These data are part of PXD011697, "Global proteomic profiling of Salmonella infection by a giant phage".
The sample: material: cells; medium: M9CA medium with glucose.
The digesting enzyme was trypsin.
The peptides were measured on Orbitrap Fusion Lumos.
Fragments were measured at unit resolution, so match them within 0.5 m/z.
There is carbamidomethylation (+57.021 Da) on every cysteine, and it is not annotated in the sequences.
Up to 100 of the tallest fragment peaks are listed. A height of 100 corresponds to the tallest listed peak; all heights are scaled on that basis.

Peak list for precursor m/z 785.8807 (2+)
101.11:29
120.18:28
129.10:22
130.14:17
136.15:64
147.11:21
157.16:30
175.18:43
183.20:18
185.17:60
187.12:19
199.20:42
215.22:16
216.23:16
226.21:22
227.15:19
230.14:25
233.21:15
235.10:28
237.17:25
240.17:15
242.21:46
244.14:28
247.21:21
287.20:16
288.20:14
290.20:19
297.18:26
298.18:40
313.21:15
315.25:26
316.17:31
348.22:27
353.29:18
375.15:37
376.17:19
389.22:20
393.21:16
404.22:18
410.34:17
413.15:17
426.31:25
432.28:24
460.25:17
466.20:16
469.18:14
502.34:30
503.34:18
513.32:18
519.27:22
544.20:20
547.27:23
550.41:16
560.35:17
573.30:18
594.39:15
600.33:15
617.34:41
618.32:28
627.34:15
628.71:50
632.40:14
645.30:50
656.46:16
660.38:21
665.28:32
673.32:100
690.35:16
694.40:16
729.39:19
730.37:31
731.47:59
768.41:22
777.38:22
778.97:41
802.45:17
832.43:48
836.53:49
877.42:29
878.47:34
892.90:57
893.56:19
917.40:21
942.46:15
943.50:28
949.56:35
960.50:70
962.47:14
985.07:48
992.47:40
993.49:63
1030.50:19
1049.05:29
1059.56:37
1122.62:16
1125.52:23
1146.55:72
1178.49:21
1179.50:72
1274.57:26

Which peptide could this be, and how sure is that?
YTQWDFIDLVDR (0.99)

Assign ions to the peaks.
m/z 175.18: y1
m/z 290.20: y2
m/z 389.22: y3
m/z 502.34: y4
m/z 617.34: y5
m/z 730.37: y6
m/z 877.42: y7
m/z 992.47: y8
m/z 1178.49: y9
m/z 393.21: b3
m/z 694.40: b5
m/z 157.16: y1-18
m/z 600.33: y5-17
m/z 247.21: b2-18
m/z 375.15: b3-18
m/z 237.17: a2
m/z 120.18: Imm-F

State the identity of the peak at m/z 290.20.
That's y2 at m/z 290.20, in other words the last 2 residues (DR), charge 1+.

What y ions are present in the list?
y1, y2, y3, y4, y5, y6, y7, y8 and y9.

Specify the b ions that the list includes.
b3 and b5.